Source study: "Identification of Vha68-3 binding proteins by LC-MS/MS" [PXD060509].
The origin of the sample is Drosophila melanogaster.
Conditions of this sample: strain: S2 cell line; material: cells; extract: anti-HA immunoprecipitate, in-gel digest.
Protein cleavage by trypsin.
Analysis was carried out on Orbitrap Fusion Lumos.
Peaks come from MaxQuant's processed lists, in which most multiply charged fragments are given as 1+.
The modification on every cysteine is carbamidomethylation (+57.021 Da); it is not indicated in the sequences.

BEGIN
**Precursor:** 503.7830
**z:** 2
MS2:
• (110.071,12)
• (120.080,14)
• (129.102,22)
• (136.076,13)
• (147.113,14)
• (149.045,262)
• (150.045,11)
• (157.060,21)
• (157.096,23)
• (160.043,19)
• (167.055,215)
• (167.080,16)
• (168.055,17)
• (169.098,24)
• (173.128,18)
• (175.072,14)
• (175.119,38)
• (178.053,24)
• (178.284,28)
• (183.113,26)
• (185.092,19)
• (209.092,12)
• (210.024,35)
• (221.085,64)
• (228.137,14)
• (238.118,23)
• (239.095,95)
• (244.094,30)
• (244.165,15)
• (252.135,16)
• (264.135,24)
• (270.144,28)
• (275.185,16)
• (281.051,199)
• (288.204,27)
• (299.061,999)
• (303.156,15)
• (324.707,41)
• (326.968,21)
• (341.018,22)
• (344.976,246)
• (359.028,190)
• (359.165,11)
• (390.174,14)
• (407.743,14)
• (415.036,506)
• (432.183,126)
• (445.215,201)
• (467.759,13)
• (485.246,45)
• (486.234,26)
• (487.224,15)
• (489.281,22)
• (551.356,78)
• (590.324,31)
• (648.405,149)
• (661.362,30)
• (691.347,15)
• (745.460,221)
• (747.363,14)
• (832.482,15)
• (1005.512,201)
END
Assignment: SSSPPPPLPK, 90%
PTMs: none; Monoisotopic mass: 1005.5495 Da; Precursor error: +1.9 ppm; Matched intensity: 13%; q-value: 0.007; Taxon: Drosophila melanogaster; Observed mass: 1005.551 Da; Order taken from the database: P6-L8
Peak labels: y1-18 129.10, y1 147.11, b2-18 157.06, b2 175.07, b3-18 244.09, y2 244.17, y6(2+) 324.71, y8-18(2+) 407.74, y5 551.36, y6 648.41, y7 745.46, y8 832.48